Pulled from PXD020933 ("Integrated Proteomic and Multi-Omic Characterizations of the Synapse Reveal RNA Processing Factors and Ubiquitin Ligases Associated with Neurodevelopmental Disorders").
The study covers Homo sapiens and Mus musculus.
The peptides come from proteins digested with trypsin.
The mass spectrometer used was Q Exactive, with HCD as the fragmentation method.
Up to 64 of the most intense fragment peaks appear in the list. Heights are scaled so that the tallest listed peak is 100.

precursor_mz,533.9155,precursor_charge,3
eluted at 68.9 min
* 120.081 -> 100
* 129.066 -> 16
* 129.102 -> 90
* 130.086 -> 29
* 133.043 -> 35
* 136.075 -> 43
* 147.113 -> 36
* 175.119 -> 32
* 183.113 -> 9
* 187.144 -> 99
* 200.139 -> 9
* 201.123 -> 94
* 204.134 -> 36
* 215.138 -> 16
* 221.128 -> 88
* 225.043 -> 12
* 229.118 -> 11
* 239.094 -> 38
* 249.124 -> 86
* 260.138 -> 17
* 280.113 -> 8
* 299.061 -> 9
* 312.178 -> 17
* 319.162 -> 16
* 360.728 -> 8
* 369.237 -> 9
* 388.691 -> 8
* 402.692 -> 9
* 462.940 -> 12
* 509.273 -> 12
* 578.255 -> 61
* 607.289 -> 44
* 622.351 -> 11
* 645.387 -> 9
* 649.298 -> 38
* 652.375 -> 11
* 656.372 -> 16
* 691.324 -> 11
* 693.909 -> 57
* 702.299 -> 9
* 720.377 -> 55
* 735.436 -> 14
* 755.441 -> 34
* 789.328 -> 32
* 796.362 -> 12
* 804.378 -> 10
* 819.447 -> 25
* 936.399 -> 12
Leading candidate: TWKEVC[Carbamidomethyl]FAC[Carbamidomethyl]VDGK, probability 99%
Mods: carbamidomethylation on C6 and carbamidomethylation on C9
Theoretical neutral mass: 1598.7221 Da
Precursor error: +1.6 ppm
Matched intensity: 33%
Cleavages seen: 6 of 12
Order not shown by the fragments: T1-C6, C9-V10
Fragment matches: F immonium at 120.081 | y(1)-H2O at 129.102 | y(5) at 578.255 | y(6) at 649.298 | y(2) at 204.134 | y(1) at 147.113 | C(cam) immonium at 133.043 | y(1)-NH3 at 130.086 | a(2) at 260.138 | y(3) at 319.162 | y(7) at 796.362 | b(6) at 804.378 | b(6)^2 at 402.692